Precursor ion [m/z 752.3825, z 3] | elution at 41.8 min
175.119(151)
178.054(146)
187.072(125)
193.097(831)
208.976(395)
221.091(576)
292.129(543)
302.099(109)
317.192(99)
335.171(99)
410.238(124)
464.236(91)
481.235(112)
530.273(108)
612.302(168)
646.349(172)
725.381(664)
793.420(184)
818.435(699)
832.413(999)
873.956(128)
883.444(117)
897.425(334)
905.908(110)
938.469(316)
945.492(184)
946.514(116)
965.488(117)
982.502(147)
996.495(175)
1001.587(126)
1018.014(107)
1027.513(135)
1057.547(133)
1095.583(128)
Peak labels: 193.097 (a(2)) | 221.091 (b(2)) | 292.129 (b(3)) | 464.236 (y(4)) | 818.435 (y(15)++) | 873.956 (y(16)-H2O++) | 897.425 (y(8)) | 938.469 (y(17)-NH3++) | 982.502 (y(18)++) | 996.495 (y(9)) | 1018.014 (y(19)++) | 1095.583 (y(10))
Candidate: GYAAQEPDSLKVVGQTFSTEK
Confidence in the match: very likely
Modified residues: none | Theoretical neutral mass: 2254.1117 Da | Precursor mass error: +6.2 ppm | Share of listed intensity explained: 46% | Cleavages seen: 7 of 20 | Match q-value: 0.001 | Protein's organism: Amycolatopsis mediterranei

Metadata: Sample origin: Amycolatopsis mediterranei S699. Proteome profiling compares wild type Amycolatopsis mediterranei S699 with the mutant DCO#34, which produces 24-desmethylrifamycin B, at 42 h and 96 h of growth to study how rifamycin and its analog are made. A strain that does not produce the analog serves as negative control. Experimental condition: material: cells. Enzyme used for proteolysis: trypsin. The spectra were recorded on Q Exactive.